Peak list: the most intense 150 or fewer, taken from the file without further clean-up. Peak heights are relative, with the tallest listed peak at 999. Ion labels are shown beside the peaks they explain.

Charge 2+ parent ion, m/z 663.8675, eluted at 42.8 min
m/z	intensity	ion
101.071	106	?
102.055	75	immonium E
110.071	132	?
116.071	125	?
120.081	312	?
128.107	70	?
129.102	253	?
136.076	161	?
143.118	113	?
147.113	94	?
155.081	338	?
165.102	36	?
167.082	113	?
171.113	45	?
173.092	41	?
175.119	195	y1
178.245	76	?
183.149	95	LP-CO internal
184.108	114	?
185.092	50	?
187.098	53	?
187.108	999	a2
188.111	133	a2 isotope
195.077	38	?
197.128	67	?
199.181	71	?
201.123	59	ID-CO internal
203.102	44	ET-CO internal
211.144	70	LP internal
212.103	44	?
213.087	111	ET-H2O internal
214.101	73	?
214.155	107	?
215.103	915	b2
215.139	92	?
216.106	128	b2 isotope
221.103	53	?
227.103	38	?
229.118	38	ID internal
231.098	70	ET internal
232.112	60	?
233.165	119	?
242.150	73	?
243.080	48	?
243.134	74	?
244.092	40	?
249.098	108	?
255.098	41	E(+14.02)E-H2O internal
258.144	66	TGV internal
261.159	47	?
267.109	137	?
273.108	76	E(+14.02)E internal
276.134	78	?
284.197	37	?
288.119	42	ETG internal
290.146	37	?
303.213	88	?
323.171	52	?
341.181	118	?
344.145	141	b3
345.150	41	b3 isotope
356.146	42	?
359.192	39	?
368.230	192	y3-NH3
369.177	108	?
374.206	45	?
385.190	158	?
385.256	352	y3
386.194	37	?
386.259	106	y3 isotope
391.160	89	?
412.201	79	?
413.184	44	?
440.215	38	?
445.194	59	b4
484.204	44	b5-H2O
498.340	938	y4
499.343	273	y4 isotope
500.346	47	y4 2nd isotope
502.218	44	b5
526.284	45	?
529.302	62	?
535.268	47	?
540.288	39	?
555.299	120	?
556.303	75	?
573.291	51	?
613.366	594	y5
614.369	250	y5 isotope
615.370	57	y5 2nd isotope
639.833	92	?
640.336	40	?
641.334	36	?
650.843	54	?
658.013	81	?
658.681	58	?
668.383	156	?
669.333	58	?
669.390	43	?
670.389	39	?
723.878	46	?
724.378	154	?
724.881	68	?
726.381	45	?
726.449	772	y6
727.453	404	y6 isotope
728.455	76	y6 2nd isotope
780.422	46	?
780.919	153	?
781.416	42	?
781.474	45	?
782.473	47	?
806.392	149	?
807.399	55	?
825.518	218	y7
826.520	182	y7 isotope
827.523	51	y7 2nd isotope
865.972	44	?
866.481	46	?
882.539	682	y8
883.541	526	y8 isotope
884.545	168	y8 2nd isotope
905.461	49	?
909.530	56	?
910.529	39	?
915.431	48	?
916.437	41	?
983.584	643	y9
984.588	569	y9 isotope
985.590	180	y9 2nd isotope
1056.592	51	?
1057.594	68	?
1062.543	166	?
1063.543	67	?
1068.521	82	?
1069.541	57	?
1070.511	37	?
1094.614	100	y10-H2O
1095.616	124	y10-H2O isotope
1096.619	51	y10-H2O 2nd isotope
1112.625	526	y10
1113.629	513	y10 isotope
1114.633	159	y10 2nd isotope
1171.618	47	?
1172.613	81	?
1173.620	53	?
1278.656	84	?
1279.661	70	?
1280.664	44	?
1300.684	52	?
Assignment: AE(+14.02)ETGVIDLPLR (fairly high, 90%)
Modifications: methylation on E2
Backbone bonds with an ion: 9 of 11
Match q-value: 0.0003
Neutral mass: 1325.720 Da
Order not fixed by the main ion series: A1-E2, P10-L11

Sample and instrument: Biological source: Prevotella intermedia ATCC 25611 = DSM 20706. Sample conditions: strain: ATCC 25611. Peptides were produced with trypsin as the protease. Data acquired on Orbitrap Fusion Lumos.